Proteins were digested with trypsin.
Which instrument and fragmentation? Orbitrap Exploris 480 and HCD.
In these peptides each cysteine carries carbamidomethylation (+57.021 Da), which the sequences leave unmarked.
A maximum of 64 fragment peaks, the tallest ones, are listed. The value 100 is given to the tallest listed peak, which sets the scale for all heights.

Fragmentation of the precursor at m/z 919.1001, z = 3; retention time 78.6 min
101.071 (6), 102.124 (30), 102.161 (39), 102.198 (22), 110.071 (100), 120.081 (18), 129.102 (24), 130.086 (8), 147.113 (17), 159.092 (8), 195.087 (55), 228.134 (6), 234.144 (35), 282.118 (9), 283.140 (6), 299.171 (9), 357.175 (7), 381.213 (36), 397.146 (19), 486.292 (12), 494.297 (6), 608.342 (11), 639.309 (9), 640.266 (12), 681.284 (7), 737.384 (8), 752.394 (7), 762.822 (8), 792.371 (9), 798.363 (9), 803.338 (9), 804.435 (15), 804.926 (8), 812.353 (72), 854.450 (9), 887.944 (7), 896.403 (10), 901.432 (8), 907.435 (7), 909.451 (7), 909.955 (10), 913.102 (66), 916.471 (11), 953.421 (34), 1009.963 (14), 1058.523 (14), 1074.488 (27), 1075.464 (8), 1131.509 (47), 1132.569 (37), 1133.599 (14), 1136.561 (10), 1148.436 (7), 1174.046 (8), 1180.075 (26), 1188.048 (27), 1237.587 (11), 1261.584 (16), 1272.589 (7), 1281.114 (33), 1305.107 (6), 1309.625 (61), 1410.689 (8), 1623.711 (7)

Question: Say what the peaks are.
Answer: y1 +K = 147.113, y2 +S = 234.144, y3 +F = 381.213, y4 +I = 494.297, y5 +N = 608.342, y6 +E = 737.384, y14^2 = 804.435, y18^2 = 1058.523, y20^2 +GV = 1136.561, y21^2 +S = 1180.075, y22^2 +D = 1237.587, y23^2 +S = 1281.114, y24^2 +G = 1309.625, b2 +HG = 195.087, b3 +S = 282.118, b4 +D = 397.146, b7 +SGV = 640.266, b8 +Y = 803.338, b11 +DTE = 1148.436, b13^2 +GR = 681.284, b14^2 +Y = 762.822, b15 +V = 1623.711, b15^2 = 812.353, b17^2 +PA = 896.403, b18^2 +N = 953.421, b19^2 +I = 1009.963, b20^2 +E = 1074.488, b21^2 +N = 1131.509, b22^2 +I = 1188.048, b23^2 +F = 1261.584, b24^2 +S = 1305.107, y1-H2O = 129.102, y1-NH3 = 130.086, y23-NH3^2 = 1272.589, parent-H2O^3 = 913.102, internal NI = 228.134, internal PAN = 283.140, internal ANI = 299.171, internal NIE = 357.175, internal PANIEN = 639.309, immonium H = 110.071, immonium F = 120.081

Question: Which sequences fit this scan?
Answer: HGSDSGVYDTEGRYVPANIENIFSK
Match confidence: 0.99

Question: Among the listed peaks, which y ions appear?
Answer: y1, y2, y3, y4, y5, y6, y14, y18, y20, y21, y22, y23 and y24.

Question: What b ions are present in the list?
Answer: b2, b3, b4, b7, b8, b11, b13, b14, b15, b17, b18, b19, b20, b21, b22, b23 and b24.

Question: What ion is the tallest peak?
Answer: Assignment for m/z 110.071: immonium H, i.e. the immonium ion of histidine.

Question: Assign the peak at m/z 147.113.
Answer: m/z 147.113 is labelled y1, which refers to the last residue (K), charge 1+.